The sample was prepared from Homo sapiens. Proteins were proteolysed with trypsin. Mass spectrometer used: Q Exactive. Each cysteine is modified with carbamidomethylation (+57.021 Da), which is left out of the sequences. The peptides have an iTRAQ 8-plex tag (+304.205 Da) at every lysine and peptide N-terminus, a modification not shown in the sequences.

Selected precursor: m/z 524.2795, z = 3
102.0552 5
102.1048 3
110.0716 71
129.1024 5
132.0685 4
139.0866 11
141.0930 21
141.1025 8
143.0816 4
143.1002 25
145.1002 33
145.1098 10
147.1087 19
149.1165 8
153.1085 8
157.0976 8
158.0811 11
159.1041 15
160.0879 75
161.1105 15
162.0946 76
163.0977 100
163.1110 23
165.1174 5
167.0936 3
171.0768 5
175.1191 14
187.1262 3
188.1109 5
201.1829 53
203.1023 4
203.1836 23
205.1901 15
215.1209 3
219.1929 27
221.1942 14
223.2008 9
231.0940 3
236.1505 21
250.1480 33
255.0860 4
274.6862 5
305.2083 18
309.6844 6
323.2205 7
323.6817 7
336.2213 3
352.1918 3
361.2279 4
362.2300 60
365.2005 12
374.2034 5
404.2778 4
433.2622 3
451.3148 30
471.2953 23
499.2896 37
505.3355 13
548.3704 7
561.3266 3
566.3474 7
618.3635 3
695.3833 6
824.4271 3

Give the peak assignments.
y1 +K	451.3148
y3 +ED	695.3833
y4 +E	824.4271
b1 +G	362.2300
b2 +H	499.2896
b2++	250.1480
b3++ +F	323.6817
b4++ +T	374.2034
b4-H2O++	365.2005
a2	471.2953
a3	618.3635
Imm-E	102.0552
Imm-H	110.0716
tag ion	305.2083

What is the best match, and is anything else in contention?
GHFTEEDK 0.99

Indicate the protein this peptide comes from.
Hemoglobin subunit gamma-2 (HBG2, P69892), residues 2 to 9; number of other genes with the same peptide: 1.

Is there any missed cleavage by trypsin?
Count: 0.